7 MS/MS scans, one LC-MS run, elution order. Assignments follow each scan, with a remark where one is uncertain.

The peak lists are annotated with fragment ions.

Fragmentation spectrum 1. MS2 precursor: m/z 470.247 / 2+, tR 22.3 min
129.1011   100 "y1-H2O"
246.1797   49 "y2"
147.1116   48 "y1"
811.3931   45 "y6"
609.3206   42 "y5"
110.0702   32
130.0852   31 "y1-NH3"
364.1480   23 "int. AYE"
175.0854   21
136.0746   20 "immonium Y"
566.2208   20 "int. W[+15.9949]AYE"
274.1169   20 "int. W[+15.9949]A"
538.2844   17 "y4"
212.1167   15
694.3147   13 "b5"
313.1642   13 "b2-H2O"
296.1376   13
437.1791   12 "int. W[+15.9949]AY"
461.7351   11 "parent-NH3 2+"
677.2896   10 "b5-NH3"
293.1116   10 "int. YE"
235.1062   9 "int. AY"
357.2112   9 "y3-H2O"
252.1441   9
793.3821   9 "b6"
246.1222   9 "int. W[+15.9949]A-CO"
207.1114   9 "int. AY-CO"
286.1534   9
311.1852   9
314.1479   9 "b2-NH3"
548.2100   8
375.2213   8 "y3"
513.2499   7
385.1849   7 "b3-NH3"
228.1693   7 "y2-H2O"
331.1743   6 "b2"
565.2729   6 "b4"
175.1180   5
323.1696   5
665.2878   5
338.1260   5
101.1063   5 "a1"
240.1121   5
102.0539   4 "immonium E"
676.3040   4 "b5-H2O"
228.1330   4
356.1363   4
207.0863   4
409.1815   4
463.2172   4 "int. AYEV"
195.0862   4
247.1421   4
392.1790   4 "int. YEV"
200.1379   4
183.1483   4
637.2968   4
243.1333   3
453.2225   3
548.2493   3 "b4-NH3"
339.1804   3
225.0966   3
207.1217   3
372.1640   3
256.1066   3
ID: KW[+15.9949]AYEVK
Confidence: high
Other contenders: none

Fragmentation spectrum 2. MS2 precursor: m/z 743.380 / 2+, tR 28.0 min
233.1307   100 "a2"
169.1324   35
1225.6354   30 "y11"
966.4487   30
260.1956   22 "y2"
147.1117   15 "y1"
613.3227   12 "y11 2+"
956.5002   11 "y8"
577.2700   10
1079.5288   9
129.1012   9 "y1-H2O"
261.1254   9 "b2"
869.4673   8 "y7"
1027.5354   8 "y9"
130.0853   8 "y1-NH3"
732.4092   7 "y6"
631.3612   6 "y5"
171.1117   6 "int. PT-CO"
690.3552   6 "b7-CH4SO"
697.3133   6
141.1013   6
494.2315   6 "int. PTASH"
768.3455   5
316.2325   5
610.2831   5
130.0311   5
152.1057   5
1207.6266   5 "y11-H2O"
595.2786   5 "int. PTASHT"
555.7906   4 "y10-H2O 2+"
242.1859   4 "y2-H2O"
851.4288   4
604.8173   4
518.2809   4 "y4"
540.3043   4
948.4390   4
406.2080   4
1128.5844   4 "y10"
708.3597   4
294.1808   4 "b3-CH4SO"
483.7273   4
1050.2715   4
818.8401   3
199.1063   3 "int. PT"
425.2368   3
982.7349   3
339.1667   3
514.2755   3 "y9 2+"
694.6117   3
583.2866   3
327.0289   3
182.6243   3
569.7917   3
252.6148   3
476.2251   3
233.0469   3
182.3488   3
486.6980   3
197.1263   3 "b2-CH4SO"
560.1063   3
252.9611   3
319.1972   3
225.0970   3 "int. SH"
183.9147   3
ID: M[+15.9949]IPTASHTLE[+14.0157]DIK
Confidence: high
Other contenders: M[+15.9949]IPTASHTLED[+14.0157]IK (very low)

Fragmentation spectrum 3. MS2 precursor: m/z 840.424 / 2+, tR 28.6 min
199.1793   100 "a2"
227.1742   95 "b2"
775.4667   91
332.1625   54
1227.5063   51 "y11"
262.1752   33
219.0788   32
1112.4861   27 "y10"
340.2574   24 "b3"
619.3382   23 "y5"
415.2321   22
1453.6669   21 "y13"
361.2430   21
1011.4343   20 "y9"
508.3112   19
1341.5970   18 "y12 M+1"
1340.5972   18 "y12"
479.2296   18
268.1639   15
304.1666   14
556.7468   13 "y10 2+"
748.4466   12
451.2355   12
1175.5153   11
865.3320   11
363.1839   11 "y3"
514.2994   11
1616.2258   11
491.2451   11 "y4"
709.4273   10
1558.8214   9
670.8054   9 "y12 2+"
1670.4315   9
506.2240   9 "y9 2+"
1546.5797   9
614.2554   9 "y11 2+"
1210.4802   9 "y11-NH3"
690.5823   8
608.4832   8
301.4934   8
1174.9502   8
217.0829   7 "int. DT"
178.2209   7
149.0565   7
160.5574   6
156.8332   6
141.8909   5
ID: LILIDTGM[+31.9898]GDKQSEK
Confidence: high
Other contenders: none

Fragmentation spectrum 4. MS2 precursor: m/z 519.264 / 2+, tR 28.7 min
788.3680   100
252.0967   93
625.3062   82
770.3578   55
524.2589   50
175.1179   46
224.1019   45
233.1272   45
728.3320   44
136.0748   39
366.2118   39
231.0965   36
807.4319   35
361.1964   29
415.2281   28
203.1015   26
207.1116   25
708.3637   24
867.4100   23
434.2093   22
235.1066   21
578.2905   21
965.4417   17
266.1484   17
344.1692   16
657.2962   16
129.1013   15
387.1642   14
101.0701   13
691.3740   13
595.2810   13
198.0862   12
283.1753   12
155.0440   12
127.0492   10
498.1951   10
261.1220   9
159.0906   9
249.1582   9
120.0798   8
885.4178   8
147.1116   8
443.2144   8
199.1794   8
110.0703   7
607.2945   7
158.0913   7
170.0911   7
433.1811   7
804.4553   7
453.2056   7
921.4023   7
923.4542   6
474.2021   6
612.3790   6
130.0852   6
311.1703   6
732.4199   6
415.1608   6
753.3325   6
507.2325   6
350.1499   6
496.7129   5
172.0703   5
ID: no confident match

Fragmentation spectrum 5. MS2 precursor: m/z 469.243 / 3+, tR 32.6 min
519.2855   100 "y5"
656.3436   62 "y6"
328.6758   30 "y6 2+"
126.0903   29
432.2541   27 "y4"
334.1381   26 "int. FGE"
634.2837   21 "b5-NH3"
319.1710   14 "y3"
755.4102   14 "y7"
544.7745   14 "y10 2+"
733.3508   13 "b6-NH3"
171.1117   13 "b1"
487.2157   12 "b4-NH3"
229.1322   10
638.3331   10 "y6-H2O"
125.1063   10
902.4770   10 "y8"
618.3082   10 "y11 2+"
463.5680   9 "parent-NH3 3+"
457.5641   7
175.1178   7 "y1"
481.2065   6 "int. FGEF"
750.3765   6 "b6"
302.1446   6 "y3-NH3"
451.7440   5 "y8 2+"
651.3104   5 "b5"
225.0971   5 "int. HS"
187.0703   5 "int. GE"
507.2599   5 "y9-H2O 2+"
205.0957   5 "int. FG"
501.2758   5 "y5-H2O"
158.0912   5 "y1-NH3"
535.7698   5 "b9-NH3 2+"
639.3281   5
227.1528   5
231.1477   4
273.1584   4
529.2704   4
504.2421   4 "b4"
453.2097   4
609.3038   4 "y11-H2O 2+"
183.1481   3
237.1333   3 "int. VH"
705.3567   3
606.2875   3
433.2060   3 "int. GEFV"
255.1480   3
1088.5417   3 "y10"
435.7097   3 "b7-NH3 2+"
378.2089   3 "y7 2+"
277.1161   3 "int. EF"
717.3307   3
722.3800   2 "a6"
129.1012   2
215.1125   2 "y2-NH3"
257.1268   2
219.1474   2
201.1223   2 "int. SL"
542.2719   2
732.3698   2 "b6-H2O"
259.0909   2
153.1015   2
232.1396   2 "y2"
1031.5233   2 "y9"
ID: [+42.0106]-KFGEFVHSLSGR
Confidence: high
Other contenders: none

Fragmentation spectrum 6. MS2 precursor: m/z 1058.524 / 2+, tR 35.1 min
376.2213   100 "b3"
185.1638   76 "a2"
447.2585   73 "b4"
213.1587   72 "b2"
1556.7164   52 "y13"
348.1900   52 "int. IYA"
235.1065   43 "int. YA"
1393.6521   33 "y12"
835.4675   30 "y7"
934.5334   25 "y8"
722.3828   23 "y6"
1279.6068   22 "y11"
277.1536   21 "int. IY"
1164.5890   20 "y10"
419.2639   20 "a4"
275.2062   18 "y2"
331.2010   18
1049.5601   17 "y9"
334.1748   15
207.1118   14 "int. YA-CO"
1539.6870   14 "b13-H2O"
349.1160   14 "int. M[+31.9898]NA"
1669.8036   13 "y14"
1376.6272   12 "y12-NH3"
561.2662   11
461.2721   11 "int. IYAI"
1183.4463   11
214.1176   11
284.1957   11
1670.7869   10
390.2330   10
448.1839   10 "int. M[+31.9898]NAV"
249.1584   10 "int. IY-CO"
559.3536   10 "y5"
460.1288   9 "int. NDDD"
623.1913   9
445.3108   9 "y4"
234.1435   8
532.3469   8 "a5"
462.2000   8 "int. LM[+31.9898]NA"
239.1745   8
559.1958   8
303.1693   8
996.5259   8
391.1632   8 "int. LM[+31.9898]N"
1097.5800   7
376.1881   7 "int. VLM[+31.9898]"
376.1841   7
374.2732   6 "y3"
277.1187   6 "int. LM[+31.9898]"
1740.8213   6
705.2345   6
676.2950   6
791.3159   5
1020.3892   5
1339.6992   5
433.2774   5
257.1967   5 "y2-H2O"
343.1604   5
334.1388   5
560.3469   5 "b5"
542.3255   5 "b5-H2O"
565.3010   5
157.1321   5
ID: VIYAIYNDDDVLM[+31.9898]NAVKK
Confidence: high
Other contenders: none

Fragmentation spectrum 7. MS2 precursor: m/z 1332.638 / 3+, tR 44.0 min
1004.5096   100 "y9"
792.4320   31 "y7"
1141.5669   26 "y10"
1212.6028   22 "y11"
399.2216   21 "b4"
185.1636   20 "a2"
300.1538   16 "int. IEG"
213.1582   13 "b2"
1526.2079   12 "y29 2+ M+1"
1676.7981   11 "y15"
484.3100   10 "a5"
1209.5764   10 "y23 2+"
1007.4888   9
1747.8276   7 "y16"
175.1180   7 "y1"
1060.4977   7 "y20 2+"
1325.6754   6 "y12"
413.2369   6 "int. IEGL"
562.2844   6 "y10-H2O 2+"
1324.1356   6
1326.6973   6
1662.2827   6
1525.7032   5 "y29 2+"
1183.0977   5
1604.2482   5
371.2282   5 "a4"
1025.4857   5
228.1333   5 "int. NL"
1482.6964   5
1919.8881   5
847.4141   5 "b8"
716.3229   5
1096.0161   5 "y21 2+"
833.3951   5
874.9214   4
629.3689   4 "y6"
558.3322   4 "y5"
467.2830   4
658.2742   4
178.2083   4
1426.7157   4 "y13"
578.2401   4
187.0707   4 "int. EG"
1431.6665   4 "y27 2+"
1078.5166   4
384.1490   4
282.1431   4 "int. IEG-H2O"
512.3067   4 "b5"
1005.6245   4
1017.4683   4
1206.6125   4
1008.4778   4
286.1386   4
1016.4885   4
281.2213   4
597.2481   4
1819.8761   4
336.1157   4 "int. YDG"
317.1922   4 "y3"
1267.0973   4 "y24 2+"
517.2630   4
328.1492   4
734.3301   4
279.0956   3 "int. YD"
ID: VIEGLYDGVSTSELDNLAAETAASM[+31.9898]TIAHPDYAQLAAR
Confidence: high
Other contenders: none

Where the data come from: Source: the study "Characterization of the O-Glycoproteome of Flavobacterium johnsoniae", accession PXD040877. Sampled organism(s): Flavobacterium johnsoniae UW101. Cells fractionated into membrane, soluble and culture fluid; SDS-PAGE, 12 gel bands excised, in-gel trypsin digestion; label-free LC-MS/MS on Orbitrap Fusion Lumos. Conditions of this sample: strain: UW101; material: soluble fraction; extract: SDS-PAGE gel bands, trypsin digest. Proteins were cut into peptides with trypsin. MS used: Orbitrap Fusion Lumos.